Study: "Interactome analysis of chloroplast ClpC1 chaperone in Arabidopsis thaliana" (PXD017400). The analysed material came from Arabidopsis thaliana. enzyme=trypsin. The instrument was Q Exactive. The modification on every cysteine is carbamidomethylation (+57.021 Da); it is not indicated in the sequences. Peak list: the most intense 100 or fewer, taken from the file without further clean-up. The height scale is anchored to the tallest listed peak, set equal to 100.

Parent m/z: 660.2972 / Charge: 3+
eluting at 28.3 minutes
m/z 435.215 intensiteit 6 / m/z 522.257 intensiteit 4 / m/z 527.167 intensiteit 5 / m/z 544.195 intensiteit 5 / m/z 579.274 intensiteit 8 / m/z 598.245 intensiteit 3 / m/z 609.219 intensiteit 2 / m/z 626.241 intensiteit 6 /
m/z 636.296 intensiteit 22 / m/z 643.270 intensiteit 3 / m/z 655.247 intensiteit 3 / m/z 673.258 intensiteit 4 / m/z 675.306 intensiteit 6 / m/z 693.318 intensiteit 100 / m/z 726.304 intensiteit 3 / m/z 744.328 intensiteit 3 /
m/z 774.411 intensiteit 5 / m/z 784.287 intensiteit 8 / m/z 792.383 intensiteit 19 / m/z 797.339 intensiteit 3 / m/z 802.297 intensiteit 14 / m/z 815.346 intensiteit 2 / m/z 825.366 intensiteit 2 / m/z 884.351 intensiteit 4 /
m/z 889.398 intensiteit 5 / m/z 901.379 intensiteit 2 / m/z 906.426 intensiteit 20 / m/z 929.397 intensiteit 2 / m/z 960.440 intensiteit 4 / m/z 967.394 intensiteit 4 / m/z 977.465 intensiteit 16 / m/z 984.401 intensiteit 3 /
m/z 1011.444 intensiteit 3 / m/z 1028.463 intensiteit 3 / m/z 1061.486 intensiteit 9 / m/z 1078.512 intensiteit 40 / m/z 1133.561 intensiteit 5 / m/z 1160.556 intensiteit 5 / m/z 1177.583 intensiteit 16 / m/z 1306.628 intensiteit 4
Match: (fo)-MVGENNEVTANVGGGSSSNK
Confidence: likely
Matched peaks:
y4 435.215
y5 522.257
y6 579.274
y7 636.296
b6-H2O 655.247
b6 673.258
y8-H2O 675.306
y8 693.318
b7-H2O 784.287
y9 792.383
b7 802.297
b8-NH3 884.351
y10-NH3 889.398
b8 901.379
y10 906.426
y11-NH3 960.440
y11 977.465
b9-H2O 984.401
y12-NH3 1061.486
y12 1078.512
y13-NH3 1160.556
y13 1177.583
y14 1306.628